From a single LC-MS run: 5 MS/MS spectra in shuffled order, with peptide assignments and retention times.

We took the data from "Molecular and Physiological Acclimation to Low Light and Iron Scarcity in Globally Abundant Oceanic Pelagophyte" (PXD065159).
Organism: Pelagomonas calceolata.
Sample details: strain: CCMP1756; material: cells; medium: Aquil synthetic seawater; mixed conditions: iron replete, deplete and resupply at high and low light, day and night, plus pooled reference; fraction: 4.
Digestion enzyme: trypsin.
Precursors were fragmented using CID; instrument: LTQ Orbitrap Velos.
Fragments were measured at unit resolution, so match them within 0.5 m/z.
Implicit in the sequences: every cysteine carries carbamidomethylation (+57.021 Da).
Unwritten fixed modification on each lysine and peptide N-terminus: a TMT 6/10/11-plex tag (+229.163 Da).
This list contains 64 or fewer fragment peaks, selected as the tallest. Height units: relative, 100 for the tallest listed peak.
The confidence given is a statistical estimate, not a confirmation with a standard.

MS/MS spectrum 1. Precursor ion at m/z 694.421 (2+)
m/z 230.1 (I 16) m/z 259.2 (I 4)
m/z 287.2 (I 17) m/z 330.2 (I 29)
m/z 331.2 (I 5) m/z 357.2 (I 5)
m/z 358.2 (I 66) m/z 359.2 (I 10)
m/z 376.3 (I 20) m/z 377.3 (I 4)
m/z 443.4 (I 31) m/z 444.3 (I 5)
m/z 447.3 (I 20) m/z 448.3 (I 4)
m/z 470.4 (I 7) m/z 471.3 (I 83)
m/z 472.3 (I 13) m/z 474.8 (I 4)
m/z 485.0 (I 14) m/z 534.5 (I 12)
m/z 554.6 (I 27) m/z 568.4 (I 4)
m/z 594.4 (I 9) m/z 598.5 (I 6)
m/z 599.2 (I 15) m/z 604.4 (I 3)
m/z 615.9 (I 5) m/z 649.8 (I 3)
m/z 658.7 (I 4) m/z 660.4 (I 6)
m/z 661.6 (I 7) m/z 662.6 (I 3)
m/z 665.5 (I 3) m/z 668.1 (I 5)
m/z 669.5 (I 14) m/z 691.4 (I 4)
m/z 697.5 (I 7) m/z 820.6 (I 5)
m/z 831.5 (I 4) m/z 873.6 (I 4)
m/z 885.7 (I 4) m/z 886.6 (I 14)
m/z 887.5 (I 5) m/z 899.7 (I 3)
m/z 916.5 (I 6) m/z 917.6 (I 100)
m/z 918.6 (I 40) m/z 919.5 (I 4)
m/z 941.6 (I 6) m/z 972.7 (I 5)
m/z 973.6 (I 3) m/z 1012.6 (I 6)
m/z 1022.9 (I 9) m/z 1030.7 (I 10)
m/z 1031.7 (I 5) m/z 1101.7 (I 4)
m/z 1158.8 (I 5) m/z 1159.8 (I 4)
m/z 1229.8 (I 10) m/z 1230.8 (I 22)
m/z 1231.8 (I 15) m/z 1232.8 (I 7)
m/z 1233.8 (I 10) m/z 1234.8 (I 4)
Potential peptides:
1. GALPEPFAK (confidence 0.99)
Peak identities: 259.2 (a1), 287.2 (b1), 330.2 (a2), 358.2 (b2), 359.2 (b2 13C), 376.3 (y1), 377.3 (y1 13C), 443.4 (a3), 447.3 (y2), 448.3 (y2 13C), 471.3 (b3), 472.3 (b3 13C), 568.4 (b4), 594.4 (y3), 691.4 (y4), 697.5 (b5), 820.6 (y5), 917.6 (y6), 918.6 (y6 13C), 941.6 (b7), 1030.7 (y7), 1031.7 (y7 13C), 1101.7 (y8)
RT: 55.1 min

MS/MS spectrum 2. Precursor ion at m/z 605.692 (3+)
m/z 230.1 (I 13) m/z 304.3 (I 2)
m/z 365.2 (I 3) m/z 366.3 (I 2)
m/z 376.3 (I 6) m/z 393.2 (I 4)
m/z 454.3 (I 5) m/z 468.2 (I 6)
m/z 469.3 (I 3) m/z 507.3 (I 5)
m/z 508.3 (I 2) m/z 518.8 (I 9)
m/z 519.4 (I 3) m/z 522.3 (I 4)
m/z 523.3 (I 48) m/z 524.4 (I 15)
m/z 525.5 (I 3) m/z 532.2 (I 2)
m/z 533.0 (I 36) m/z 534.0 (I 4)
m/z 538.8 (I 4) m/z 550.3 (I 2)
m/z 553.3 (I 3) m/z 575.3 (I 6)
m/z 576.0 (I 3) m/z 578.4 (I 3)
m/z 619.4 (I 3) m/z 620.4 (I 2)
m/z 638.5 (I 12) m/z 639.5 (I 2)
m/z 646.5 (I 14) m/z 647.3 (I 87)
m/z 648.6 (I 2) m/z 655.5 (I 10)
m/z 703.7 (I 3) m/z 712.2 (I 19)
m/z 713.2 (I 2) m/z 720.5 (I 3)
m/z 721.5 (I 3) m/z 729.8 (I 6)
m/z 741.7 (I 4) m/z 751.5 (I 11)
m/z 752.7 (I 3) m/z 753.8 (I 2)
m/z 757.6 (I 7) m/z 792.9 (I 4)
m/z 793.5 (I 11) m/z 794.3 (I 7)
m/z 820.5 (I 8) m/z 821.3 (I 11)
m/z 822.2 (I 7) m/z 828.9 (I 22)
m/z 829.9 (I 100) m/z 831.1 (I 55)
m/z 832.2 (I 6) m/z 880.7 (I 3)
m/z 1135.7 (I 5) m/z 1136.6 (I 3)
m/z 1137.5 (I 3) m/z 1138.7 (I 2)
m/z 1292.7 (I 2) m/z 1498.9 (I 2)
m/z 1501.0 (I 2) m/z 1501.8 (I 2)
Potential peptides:
1. YNAKEIDFK (confidence 0.99)
Peak identities: 365.2 (a1), 393.2 (b1), 468.2 (b4^2), 507.3 (b2), 508.3 (b2 13C), 523.3 (y2), 524.4 (y2 13C), 533.0 (b5^2), 578.4 (b3), 619.4 (y6^2), 638.5 (y3), 639.5 (y3 13C), 647.3 (b7^2), 712.2 (y8^2), 720.5 (b8^2), 751.5 (y4), 752.7 (y4 13C), 880.7 (y5), 1292.7 (b7)
RT: 49.0 min

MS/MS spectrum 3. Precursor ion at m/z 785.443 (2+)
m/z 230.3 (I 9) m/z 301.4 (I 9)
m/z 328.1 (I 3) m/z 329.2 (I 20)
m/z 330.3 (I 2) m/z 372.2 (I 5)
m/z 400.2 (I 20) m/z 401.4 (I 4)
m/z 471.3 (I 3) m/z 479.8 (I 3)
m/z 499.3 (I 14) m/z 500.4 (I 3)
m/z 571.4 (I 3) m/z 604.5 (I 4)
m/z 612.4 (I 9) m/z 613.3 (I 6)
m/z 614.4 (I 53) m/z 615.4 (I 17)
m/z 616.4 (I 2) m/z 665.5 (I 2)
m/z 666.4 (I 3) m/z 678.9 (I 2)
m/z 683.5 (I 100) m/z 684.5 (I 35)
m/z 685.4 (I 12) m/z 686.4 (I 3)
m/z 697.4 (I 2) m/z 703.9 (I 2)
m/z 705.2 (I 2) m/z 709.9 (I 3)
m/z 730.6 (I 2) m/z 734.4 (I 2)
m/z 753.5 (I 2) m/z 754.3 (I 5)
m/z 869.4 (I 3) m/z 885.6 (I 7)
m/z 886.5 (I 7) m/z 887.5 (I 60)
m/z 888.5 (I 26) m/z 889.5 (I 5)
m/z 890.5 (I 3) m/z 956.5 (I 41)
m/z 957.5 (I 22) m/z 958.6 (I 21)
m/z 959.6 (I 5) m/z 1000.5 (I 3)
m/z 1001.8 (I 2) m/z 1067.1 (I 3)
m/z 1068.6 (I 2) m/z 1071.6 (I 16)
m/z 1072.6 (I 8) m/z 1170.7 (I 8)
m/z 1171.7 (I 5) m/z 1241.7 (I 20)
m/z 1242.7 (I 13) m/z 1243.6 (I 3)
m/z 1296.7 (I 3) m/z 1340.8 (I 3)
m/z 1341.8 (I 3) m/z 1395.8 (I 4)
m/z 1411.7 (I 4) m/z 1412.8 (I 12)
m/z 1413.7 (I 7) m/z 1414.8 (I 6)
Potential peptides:
1. VAVDASDAPVAAVR (confidence 0.99)
Peak identities: 301.4 (a1), 329.2 (b1), 372.2 (a2), 400.2 (b2), 401.4 (b2 13C), 471.3 (a3), 499.3 (b3), 500.4 (b3 13C), 612.4 (y6), 614.4 (b4), 615.4 (b4 13C), 665.5 (y7-H2O), 666.4 (y7-NH3), 683.5 (y7), 684.5 (y7 13C), 685.4 (b5), 686.4 (b5 13C), 869.4 (b7-H2O), 885.6 (y9), 887.5 (b7), 888.5 (b7 13C), 956.5 (y10), 957.5 (y10 13C), 1071.6 (y11), 1072.6 (y11 13C), 1170.7 (y12), 1171.7 (y12 13C), 1241.7 (y13), 1242.7 (y13 13C), 1296.7 (b12), 1395.8 (b13)
RT: 47.4 min

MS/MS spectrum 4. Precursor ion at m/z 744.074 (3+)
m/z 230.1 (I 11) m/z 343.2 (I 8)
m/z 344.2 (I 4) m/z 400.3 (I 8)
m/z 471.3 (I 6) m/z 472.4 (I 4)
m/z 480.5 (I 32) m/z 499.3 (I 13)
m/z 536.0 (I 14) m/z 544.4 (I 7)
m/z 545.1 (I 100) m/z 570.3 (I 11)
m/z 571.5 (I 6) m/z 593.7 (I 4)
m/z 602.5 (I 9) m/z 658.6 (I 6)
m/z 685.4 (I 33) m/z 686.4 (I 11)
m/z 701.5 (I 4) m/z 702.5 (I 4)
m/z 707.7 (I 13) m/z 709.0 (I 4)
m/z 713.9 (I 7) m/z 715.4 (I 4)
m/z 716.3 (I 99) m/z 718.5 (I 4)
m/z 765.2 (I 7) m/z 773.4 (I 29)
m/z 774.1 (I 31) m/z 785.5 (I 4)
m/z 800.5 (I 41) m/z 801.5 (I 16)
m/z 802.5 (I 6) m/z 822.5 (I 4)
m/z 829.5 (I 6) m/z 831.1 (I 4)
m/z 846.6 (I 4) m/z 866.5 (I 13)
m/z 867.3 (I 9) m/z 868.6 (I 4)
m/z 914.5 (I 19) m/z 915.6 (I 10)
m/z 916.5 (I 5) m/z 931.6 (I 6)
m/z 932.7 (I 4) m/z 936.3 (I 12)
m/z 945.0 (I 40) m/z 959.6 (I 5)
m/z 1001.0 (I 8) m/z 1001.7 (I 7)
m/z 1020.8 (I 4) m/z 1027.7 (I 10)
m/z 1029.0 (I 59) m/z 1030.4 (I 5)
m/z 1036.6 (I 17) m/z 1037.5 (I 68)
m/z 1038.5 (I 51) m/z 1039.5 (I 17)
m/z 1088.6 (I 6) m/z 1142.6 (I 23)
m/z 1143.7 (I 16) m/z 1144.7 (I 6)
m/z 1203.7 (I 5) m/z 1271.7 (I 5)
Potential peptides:
1. LGVADDNLDELQKGER (confidence 0.99)
Peak identities: 343.2 (b1 or y3-H2O), 400.3 (b2), 471.3 (a3), 480.5 (y6^2), 499.3 (b3), 545.1 (y7^2), 570.3 (b4), 602.5 (y8^2), 685.4 (b5), 686.4 (b5 13C), 701.5 (y4-NH3), 716.3 (y10^2), 718.5 (y4), 773.4 (y11^2), 800.5 (b6), 801.5 (b6 13C), 829.5 (y5-NH3), 831.1 (y12^2), 846.6 (y5), 866.5 (y13^2), 914.5 (b7), 915.6 (b7 13C), 945.0 (y15^2), 959.6 (y6), 1027.7 (b8), 1029.0 (b15^2), 1088.6 (y7), 1142.6 (b9), 1143.7 (b9 13C), 1203.7 (y8), 1271.7 (b10)
RT: 52.0 min

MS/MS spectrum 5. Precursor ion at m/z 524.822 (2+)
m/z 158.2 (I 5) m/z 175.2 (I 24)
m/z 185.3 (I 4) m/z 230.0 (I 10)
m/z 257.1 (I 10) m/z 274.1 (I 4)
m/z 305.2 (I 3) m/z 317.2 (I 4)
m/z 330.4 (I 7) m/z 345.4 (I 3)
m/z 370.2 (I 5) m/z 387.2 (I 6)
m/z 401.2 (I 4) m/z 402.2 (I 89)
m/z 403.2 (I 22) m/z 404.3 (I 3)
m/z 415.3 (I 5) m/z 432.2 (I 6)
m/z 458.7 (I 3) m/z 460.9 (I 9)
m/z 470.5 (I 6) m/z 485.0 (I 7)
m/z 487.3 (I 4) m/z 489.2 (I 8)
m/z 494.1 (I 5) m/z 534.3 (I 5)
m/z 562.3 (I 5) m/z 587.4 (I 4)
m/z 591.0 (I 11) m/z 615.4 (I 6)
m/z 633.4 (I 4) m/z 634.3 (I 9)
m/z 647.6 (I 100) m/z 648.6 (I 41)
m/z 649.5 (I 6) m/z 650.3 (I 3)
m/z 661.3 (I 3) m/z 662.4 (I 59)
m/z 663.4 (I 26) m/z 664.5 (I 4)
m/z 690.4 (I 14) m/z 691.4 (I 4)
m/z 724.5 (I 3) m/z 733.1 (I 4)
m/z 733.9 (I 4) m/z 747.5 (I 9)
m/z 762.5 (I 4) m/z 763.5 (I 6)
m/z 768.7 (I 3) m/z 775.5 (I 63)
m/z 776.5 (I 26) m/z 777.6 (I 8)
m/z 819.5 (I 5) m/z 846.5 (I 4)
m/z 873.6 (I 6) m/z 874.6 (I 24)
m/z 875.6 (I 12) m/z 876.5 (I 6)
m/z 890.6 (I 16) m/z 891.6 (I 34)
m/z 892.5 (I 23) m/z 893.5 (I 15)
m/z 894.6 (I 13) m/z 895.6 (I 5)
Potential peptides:
1. GDLFLVR (confidence 0.99)
Peak identities: 158.2 (y1-NH3), 175.2 (y1), 257.1 (y2-NH3), 274.1 (y2), 370.2 (y3-NH3), 387.2 (y3), 402.2 (b2), 403.2 (b2 13C), 487.3 (a3), 534.3 (y4), 647.6 (y5), 648.6 (y5 13C), 662.4 (b4), 663.4 (b4 13C), 747.5 (a5), 762.5 (y6), 775.5 (b5), 776.5 (b5 13C), 874.6 (b6), 875.6 (b6 13C)
RT: 57.8 min